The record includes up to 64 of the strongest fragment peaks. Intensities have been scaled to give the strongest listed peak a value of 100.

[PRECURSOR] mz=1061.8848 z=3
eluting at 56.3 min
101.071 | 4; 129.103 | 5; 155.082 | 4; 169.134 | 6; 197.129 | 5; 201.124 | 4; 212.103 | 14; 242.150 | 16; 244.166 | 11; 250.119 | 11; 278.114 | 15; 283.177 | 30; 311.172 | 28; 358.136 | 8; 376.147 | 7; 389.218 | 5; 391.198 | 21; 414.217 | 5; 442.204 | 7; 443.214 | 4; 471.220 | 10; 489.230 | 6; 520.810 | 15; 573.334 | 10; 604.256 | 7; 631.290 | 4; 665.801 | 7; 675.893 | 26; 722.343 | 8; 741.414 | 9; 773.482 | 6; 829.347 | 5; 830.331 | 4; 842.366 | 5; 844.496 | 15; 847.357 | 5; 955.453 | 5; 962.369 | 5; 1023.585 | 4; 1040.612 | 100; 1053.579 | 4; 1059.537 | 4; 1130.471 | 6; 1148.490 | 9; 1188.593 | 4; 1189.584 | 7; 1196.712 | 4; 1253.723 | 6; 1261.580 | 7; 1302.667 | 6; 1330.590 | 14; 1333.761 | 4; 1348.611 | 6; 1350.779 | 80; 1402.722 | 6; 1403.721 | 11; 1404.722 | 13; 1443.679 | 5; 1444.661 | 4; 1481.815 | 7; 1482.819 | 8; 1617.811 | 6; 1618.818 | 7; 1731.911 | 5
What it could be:
1. SSNSIDGWDSVLSILQMPGGVPVATVALNGAK - near certain, 99%
Mods: none
Calculated mass: 3182.6282 Da
Error: +1.4 ppm
Explained intensity: 70%
Cleavages seen: 16 of 31
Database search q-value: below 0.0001
Measured neutral mass: 3182.633 Da
Peak assignments: {"389.218": "y4", "573.334": "y6", "844.496": "y9", "1040.612": "y11", "520.810": "y11++", "1196.712": "y13", "1253.723": "y14", "1350.779": "y15", "675.893": "y15++", "1481.815": "y16", "741.414": "y16++", "376.147": "b4", "489.230": "b5", "604.256": "b6", "847.357": "b8", "962.369": "b9", "1148.490": "b11", "1261.580": "b12", "1348.611": "b13", "129.103": "y1-H2O", "201.124": "y2-NH3", "1023.585": "y11-NH3", "1333.761": "y15-NH3", "358.136": "b4-H2O", "471.220": "b5-H2O", "829.347": "b8-H2O", "830.331": "b8-NH3", "1130.471": "b11-H2O", "1330.590": "b13-H2O", "1443.679": "b14-H2O", "1444.661": "b14-NH3", "155.082": "int PG", "169.134": "int VP-CO", "197.129": "int VP", "212.103": "int PGG", "242.150": "int LQ", "311.172": "int PGGV", "101.071": "Imm-Q", "1482.819": "y16 isotope"}

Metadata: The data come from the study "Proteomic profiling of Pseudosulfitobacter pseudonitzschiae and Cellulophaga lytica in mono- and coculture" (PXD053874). Species in the dataset: Cellulophaga lytica and Pseudosulfitobacter pseudonitzschiae. Recorded for this sample: material: cells from agar colonies; medium: RMAR agar (1.2% agar). The digesting enzyme was trypsin. MS instrument: Orbitrap Exploris 480 | fragmentation: HCD.